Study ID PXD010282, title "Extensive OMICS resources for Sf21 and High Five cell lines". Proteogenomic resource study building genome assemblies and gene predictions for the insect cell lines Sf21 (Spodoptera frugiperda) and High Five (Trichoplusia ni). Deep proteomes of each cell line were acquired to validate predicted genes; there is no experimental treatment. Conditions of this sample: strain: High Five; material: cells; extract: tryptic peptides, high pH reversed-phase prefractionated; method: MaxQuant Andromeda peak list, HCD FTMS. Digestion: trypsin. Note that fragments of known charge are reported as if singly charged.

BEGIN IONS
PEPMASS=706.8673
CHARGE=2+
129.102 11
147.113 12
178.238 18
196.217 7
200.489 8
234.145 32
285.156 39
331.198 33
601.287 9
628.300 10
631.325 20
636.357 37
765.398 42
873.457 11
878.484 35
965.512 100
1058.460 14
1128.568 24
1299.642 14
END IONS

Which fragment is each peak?
y1 147.113, y2 234.145, y6 636.357, y7 765.398, y8 878.484, y9 965.512, y10 1128.568, y12 1299.642, b3 285.156, y1-18 129.102

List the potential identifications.
  LGNYSLESTTLSK | confident

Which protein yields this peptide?
DNA 3'-5' helicase (LOC113495803, A0A7E5VQL6, Trichoplusia ni), residues 1150 to 1162.

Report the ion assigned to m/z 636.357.
The identity of the m/z 636.357 peak is y6: the last 6 residues (STTLSK), charge 1+.

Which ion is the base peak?
The ion y9 accounts for m/z 965.512: the last 9 residues (SLESTTLSK), charge 1+.